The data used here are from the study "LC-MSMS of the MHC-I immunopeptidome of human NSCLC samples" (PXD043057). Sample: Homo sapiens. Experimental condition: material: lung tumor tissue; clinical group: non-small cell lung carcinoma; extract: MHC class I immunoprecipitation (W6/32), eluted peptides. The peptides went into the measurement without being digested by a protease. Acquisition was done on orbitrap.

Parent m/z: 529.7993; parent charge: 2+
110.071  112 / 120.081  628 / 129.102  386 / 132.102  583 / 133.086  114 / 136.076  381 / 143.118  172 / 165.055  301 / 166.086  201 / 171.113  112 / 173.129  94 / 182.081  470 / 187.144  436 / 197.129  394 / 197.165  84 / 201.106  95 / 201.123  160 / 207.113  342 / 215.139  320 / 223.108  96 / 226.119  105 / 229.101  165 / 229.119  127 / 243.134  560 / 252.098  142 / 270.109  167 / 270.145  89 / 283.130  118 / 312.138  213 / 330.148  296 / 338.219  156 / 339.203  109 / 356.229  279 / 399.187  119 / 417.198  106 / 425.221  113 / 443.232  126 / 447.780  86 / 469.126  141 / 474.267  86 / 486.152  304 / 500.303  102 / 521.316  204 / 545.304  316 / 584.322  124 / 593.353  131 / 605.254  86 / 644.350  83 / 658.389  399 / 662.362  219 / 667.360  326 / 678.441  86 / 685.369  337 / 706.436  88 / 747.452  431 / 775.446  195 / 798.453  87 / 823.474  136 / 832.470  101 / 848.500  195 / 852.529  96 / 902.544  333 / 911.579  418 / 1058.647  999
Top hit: KNIPMTLEL - 0.99
Modifications: none
Chemical formula: C47H83N11O14S
Calculated monoisotopic mass: 1057.5842 Da
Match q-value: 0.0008
Source protein: Transcription elongation factor A protein 1 (TCEA1, P23193)
Protein positions: 32-40
Observed mass: 1057.584 Da
Residues the ladder does not order: K1-I3, P4-M5
Peak labels:
110.071  112 ? / 120.081  628 ? / 129.102  386 ? / 132.102  583 y1 / 133.086  114 ? / 136.076  381 ? / 143.118  172 ? / 165.055  301 ? / 166.086  201 ? / 171.113  112 ? / 173.129  94 ? / 182.081  470 ? / 187.144  436 ? / 197.129  394 ? / 197.165  84 ? / 201.106  95 ? / 201.123  160 ? / 207.113  342 ? / 215.139  320 ? / 223.108  96 ? / 226.119  105 b2-NH3 / 229.101  165 ? / 229.119  127 ? / 243.134  560 y2-H2O / 252.098  142 ? / 270.109  167 ? / 270.145  89 ? / 283.130  118 ? / 312.138  213 ? / 330.148  296 ? / 338.219  156 b3-H2O / 339.203  109 b3-NH3 / 356.229  279 b3 / 399.187  119 ? / 417.198  106 ? / 425.221  113 ? / 443.232  126 ? / 447.780  86 ? / 469.126  141 ? / 474.267  86 ? / 486.152  304 ? / 500.303  102 ? / 521.316  204 ? / 545.304  316 ? / 584.322  124 b5 / 593.353  131 ? / 605.254  86 ? / 644.350  83 ? / 658.389  399 ? / 662.362  219 ? / 667.360  326 b6-H2O / 678.441  86 ? / 685.369  337 b6 / 706.436  88 ? / 747.452  431 ? / 775.446  195 ? / 798.453  87 b7 / 823.474  136 ? / 832.470  101 ? / 848.500  195 ? / 852.529  96 ? / 902.544  333 ? / 911.579  418 ? / 1058.647  999 ?